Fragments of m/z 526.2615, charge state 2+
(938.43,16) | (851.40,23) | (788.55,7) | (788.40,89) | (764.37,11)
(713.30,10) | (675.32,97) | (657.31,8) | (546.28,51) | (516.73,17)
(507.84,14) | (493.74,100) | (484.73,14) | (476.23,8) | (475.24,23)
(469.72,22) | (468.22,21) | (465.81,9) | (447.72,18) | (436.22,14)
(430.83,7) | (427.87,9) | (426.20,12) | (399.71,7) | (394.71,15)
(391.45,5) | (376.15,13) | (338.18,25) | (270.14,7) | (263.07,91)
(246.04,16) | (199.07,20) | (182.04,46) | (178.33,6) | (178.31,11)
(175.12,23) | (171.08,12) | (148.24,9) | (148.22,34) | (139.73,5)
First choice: LSSSTTHYR (prob. 99%)
Modified residues: none
Formula: C44H70N14O16
Precursor mass error: -0.9 ppm
Intensity explained: 17%
Cleavages seen: 6 of 8
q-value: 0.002
Cleavage: one end was not made by the enzyme
Residues the ladder does not order: S4-T6
Ions assigned:
(938.43,16) [y8] | (851.40,23) [y7] | (788.55,7) [unknown] | (788.40,89) [unknown] | (764.37,11) [y6]
(713.30,10) [unknown] | (675.32,97) [unknown] | (657.31,8) [unknown] | (546.28,51) [unknown] | (516.73,17) [unknown]
(507.84,14) [unknown] | (493.74,100) [unknown] | (484.73,14) [unknown] | (476.23,8) [unknown] | (475.24,23) [y3]
(469.72,22) [y8++] | (468.22,21) [unknown] | (465.81,9) [unknown] | (447.72,18) [unknown] | (436.22,14) [unknown]
(430.83,7) [unknown] | (427.87,9) [unknown] | (426.20,12) [y7++] | (399.71,7) [unknown] | (394.71,15) [unknown]
(391.45,5) [unknown] | (376.15,13) [unknown] | (338.18,25) [y2] | (270.14,7) [b3-H2O] | (263.07,91) [unknown]
(246.04,16) [unknown] | (199.07,20) [unknown] | (182.04,46) [unknown] | (178.33,6) [unknown] | (178.31,11) [unknown]
(175.12,23) [y1] | (171.08,12) [unknown] | (148.24,9) [unknown] | (148.22,34) [unknown] | (139.73,5) [unknown]

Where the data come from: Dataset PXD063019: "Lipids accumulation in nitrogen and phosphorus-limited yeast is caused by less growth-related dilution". The study's record names Yarrowia lipolytica and Rhodotorula toruloides. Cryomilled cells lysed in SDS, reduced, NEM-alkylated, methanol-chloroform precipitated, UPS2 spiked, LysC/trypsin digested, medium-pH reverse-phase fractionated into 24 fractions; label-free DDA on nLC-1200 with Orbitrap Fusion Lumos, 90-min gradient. Sample conditions: strain: IFO0880; material: cells; method: label-free data-dependent acquisition, Orbitrap Fusion Lumos. The digest was prepared with trypsin. Fragmentation method: HCD.